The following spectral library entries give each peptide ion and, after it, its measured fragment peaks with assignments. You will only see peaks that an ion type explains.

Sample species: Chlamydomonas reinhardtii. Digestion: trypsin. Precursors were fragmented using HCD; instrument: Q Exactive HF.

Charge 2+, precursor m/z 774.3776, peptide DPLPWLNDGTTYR
136.076 73 immonium Y
159.092 999 immonium W
175.119 52 y1
185.092 92 a2
213.087 162 b2
308.162 58 b3-H2O
326.173 53 b3
597.300 119 y5
611.799 62 y10++
826.368 92 y7
934.445 112 b8-NH3
935.450 116 b8-NH3 iso1
939.450 115 y8
1125.539 54 y9
1222.588 229 y10
Est. probability: 0.99